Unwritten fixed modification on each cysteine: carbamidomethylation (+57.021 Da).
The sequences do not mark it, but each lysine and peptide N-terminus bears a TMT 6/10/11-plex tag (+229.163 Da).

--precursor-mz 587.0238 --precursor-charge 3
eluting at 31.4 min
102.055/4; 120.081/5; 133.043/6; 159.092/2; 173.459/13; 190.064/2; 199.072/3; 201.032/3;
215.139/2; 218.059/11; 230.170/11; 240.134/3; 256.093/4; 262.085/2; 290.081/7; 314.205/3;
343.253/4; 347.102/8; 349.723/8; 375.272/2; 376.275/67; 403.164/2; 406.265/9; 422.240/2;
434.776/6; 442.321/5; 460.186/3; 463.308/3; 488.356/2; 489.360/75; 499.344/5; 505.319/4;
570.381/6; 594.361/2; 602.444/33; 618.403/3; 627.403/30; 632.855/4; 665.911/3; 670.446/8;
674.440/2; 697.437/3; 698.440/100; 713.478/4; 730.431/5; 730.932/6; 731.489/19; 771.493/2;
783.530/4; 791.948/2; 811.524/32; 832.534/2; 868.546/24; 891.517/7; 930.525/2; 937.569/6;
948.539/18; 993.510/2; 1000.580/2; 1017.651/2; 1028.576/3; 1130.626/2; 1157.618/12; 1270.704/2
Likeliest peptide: LVGAGAIGCELLK
Certainty: 99%
Modifications: only the fixed ones | Formula: C73[13C]8H141N17[15N]2O21S | Theoretical neutral mass: 1758.0479 Da | Precursor error: +0.9 ppm | Matched intensity: 81% | Cleavages seen: 12 of 12 | Measured neutral mass: 1758.050 Da | Specificity: one end was not made by the enzyme | Order not shown by the fragments: none
Ion assignments:
  698.440 b(6)
  489.360 y(2)
  376.275 y(1)
  602.444 y(3)
  811.524 b(7)
  627.403 b(5)
  868.546 b(8)
  731.489 y(4)
  948.539 y(6)
  1157.618 b(10)
  218.059 int(GC)
  230.170 cleaved tag
  347.102 int(GCE)
  670.446 a(6)
  290.081 int(CE)
  891.517 y(5)
  133.043 imm C(cam)
  570.381 b(4)
  499.344 b(3)
  442.321 b(2)
  343.253 b(1)
  783.530 a(7)
  713.478 y(4)-H2O
  102.055 imm E
  1028.576 b(9)
  460.186 int(IGCE)
  262.085 int(CE-CO)
  930.525 y(6)-H2O
  190.064 int(GC-CO)
  403.164 int(CEL)
  1270.704 b(11)
  1000.580 a(9)

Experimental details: Species of origin: Homo sapiens. Recorded for this sample: material: sperm from semen; clinical group: normal. Peptides were produced with trypsin as the protease. Spectra were recorded on Orbitrap Fusion using HCD fragmentation.